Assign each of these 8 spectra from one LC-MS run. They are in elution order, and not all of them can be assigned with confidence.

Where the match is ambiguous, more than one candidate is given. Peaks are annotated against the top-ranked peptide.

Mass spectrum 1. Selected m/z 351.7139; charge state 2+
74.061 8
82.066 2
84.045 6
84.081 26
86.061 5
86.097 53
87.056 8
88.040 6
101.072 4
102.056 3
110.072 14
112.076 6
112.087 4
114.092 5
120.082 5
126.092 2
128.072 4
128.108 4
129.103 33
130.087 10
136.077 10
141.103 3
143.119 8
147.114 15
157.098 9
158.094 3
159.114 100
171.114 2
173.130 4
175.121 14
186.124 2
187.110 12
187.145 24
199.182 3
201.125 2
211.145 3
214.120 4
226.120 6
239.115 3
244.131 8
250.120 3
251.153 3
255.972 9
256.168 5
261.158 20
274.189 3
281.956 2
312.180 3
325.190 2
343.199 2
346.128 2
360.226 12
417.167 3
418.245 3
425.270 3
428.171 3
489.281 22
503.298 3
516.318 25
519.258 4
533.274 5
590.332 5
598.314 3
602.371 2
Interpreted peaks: 84.081 is imm(K-NH3) | 87.056 is imm(N) | 129.103 is y1-H2O+ | 130.087 is y1-NH3+ | 147.114 is y1+ | 159.114 is a2+ | 187.110 is b2+ | 226.120 is b3-H2O+ | 244.131 is b3+ | 256.168 is int VGV | 261.158 is y2+ | 325.190 is b4-H2O+ | 343.199 is b4+ | 360.226 is y3+ | 516.318 is y5+
Putative peptide: SVGVVNK
Estimated confidence: high, 98%
PTMs: none
Calculated monoisotopic mass: 701.4072 Da
Bonds covered: 5 of 6
Measured neutral mass: 701.413 Da
Peptide ends: one end was not made by the enzyme
Stretches of unproven order: S1-V2

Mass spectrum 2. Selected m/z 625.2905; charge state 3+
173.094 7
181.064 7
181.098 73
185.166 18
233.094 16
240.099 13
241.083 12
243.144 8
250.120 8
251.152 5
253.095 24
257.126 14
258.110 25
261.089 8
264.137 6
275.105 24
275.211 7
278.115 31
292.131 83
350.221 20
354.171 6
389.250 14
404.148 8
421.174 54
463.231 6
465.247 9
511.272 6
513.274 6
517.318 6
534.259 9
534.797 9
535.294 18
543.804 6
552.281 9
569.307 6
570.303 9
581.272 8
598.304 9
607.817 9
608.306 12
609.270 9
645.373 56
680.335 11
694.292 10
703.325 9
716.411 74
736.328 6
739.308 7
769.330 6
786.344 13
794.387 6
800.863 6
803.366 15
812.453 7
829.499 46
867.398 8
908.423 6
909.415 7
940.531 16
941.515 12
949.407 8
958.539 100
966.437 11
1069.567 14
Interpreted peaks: 185.166 is a2+ | 257.126 is y2-H2O+ | 258.110 is y2-NH3+ | 350.221 is b3+ | 465.247 is b4+ | 534.259 is b5-H2O+ | 552.281 is b5+ | 680.335 is b6+ | 736.328 is b12++ | 786.344 is y6-NH3+ | 794.387 is b7+ | 803.366 is y6+ | 908.423 is b8+ | 949.407 is y7-NH3+ | 966.437 is y7+
Putative peptide: VIHDSQNNYDREQQQ
Estimated confidence: high, 99%
PTMs: none
Calculated monoisotopic mass: 1872.8351 Da
Bonds covered: 8 of 14
Measured neutral mass: 1872.850 Da
Peptide ends: one end was not made by the enzyme
Stretches of unproven order: V1-H3, D10-E12

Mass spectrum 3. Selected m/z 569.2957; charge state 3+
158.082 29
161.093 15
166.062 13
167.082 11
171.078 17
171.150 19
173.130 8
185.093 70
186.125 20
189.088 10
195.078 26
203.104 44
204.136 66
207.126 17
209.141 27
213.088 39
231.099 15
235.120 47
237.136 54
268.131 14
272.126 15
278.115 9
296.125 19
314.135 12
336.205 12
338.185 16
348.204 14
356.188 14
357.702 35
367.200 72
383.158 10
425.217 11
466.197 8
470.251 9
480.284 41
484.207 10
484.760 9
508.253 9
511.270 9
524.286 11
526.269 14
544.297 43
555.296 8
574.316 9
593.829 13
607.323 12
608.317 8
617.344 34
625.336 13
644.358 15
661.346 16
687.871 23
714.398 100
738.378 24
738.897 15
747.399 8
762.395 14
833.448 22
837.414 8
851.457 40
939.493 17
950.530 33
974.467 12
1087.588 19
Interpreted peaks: 161.093 is int TS-CO | 171.078 is int TS-H2O | 186.125 is y2-H2O+ | 189.088 is int TS | 203.104 is a2+ | 204.136 is y2+ | 207.126 is int HP-CO | 209.141 is int VH-CO | 213.088 is b2-H2O+ | 231.099 is b2+ | 235.120 is int HP | 237.136 is int VH | 314.135 is b3-H2O+ | 336.205 is int VHV | 338.185 is int TVH | 348.204 is int PHL | 357.702 is y6++ | 367.200 is y3+ | 425.217 is int STVH | 480.284 is y4+ | 511.270 is int PHLY | 544.297 is y9++ | 593.829 is y10++ | 617.344 is y5+ | 644.358 is y11++ | 661.346 is b12-H2O++ | 687.871 is y12++ | 714.398 is y6+ | 837.414 is b8-H2O+ | 851.457 is y7+ | 950.530 is y8+ | 974.467 is b9-H2O+ | 1087.588 is y9+
Putative peptide: ETTSTVHVHPHLYGK
Estimated confidence: high, 99%
PTMs: none
Calculated monoisotopic mass: 1704.8584 Da
Bonds covered: 12 of 14
Measured neutral mass: 1704.865 Da
Peptide ends: one end was not made by the enzyme
Stretches of unproven order: E1-T2, G14-K15

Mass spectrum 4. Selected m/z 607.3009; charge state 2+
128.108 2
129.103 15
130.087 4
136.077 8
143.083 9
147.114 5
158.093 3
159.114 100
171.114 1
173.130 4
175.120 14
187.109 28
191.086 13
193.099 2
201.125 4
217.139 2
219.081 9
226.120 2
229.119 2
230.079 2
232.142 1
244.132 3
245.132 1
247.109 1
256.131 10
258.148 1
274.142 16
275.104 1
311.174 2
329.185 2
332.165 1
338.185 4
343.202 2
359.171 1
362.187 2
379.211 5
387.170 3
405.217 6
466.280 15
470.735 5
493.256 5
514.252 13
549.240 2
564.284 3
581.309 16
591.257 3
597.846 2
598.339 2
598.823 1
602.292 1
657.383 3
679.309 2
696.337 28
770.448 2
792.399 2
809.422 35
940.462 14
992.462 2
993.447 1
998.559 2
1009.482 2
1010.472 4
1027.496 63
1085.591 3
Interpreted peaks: 136.077 is imm(Y) | 158.093 is y1-NH3+ | 159.114 is a2+ | 175.120 is y1+ | 187.109 is b2+ | 191.086 is int SM-CO | 201.125 is int LD-CO | 217.139 is int ML-CO | 219.081 is int SM | 229.119 is int LD | 244.132 is int DK | 245.132 is int ML | 256.131 is b3-H2O+ | 274.142 is b3+ | 332.165 is int SML | 338.185 is y2+ | 387.170 is b4-H2O+ | 405.217 is y6++ | 466.280 is y3+ | 470.735 is y7++ | 514.252 is y8++ | 564.284 is y4-NH3+ | 581.309 is y4+ | 679.309 is y5-NH3+ | 696.337 is y5+ | 792.399 is y6-NH3+ | 809.422 is y6+ | 940.462 is y7+ | 1009.482 is y8-H2O+ | 1010.472 is y8-NH3+ | 1027.496 is y8+
Putative peptide: SVSMLDDKYR
Estimated confidence: high, 99%
PTMs: none
Calculated monoisotopic mass: 1212.5809 Da
Bonds covered: 8 of 9
Measured neutral mass: 1212.587 Da
Peptide ends: one end was not made by the enzyme
Stretches of unproven order: S1-V2

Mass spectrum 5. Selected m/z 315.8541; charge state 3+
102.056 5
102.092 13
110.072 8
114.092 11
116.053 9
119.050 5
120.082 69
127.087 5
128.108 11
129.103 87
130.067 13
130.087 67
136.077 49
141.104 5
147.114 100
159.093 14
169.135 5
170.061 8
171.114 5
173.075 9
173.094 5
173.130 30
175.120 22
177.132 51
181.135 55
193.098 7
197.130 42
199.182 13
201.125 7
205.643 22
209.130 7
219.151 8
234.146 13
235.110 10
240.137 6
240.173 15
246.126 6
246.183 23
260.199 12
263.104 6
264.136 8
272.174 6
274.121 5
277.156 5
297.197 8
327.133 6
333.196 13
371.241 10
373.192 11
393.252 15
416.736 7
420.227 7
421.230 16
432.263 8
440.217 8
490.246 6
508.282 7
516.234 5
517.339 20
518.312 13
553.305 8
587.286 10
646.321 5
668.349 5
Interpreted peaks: 120.082 is imm(F) | 129.103 is y1-H2O+ | 130.087 is y1-NH3+ | 147.114 is y1+ | 171.114 is b1+ | 197.130 is y3++ | 240.173 is a2+ | 246.183 is y2+ | 393.252 is y3+ | 432.263 is y4-H2O+ | 553.305 is b5+
Putative peptide: [+57.0215]-IPIDGFVK
Estimated confidence: very low, 30%
Measured neutral mass: 944.540 Da

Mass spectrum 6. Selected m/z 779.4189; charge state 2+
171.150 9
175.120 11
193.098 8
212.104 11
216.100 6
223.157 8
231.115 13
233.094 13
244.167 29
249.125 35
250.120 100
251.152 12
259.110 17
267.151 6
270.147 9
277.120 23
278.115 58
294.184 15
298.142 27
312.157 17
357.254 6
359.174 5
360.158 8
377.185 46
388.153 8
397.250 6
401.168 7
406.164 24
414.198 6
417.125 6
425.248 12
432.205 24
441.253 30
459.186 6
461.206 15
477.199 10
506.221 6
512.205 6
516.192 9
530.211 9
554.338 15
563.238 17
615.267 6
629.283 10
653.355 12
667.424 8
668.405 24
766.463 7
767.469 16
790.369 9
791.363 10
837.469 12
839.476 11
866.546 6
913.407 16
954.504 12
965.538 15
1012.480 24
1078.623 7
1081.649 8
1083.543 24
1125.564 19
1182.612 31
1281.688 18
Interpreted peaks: 244.167 is y2+ | 249.125 is a2+ | 259.110 is b2-H2O+ | 277.120 is b2+ | 312.157 is int VPD | 357.254 is y3+ | 388.153 is b3-H2O+ | 406.164 is b3+ | 459.186 is b4-H2O+ | 477.199 is b4+ | 668.405 is y6+ | 767.469 is y7+ | 791.363 is b7+ | 866.546 is y8+ | 1081.649 is y10+ | 1281.688 is y12+
Putative peptide: [+42.0106]-SFEASQVVPDVIPK
Estimated confidence: medium, 80%
Measured neutral mass: 1556.823 Da

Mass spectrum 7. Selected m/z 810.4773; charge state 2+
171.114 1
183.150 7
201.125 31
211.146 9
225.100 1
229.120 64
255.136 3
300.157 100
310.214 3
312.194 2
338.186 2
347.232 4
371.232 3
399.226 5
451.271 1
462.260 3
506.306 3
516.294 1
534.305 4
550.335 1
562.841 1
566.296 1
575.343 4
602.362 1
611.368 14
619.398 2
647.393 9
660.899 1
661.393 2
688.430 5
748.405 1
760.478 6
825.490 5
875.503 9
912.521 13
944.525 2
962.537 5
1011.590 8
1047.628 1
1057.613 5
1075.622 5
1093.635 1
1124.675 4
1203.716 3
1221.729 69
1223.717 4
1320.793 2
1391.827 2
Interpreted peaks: 171.114 is int AV | 183.150 is int PL-CO | 201.125 is a2+ | 211.146 is int PL | 225.100 is int SH | 229.120 is b2+ | 300.157 is b3+ | 310.214 is int VPL | 338.186 is int SHL | 347.232 is y3+ | 371.232 is a4+ | 399.226 is b4+ | 451.271 is int SHLI | 462.260 is y4+ | 534.305 is int PLVSH | 562.841 is y10++ | 575.343 is y5+ | 602.362 is y11-H2O++ | 611.368 is y11++ | 647.393 is int PLVSHL | 660.899 is y12++ | 688.430 is y6+ | 825.490 is y7+ | 912.521 is y8+ | 1011.590 is y9+ | 1124.675 is y10+ | 1203.716 is y11-H2O+ | 1221.729 is y11+ | 1320.793 is y12+ | 1391.827 is y13+
Putative peptide: DIAVPLVSHLIDSLK
Estimated confidence: medium, 75%
Measured neutral mass: 1618.940 Da

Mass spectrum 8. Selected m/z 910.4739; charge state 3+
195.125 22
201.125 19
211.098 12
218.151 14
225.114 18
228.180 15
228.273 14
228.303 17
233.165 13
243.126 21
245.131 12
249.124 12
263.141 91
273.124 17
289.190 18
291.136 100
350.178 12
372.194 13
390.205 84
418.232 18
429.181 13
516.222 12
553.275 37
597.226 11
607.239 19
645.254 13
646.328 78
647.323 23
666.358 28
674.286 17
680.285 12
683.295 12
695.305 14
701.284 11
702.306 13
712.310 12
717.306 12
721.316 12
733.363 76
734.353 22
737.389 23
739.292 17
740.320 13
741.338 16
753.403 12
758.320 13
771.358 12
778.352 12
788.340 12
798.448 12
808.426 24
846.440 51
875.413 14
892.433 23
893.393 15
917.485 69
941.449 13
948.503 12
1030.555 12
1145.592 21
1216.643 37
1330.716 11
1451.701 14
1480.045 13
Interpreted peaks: 201.125 is y2-NH3+ | 218.151 is y2+ | 263.141 is a2+ | 273.124 is b2-H2O+ | 289.190 is y3+ | 291.136 is b2+ | 372.194 is b3-H2O+ | 390.205 is b3+ | 418.232 is y4+ | 429.181 is int PMEA | 553.275 is b4+ | 646.328 is y6+ | 666.358 is b5+ | 733.363 is y7+ | 737.389 is b6+ | 808.426 is b7+ | 846.440 is y8+ | 917.485 is y9+ | 948.503 is b9-H2O+ | 1030.555 is y10+ | 1145.592 is y11+ | 1216.643 is y12+
Putative peptide: [+42.0106]-TFVYLAASASAEFIADIALSPMEAAK
Estimated confidence: fairly high, 90%
PTMs: acetylation on the N-terminus
Calculated monoisotopic mass: 2728.3670 Da
Bonds covered: 16 of 25
Measured neutral mass: 2728.400 Da
Stretches of unproven order: T1-F2, S8-I14, P21-M22, A25-K26

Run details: Sample origin: Bombyx mori. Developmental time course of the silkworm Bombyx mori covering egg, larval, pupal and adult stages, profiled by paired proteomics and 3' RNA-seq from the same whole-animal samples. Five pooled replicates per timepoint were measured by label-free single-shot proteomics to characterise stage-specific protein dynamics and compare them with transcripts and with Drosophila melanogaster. Sample details: material: whole animal; time: egg, freshly laid (white); stage: egg. Proteins were digested with trypsin. Acquired on Orbitrap Exploris 480 with HCD.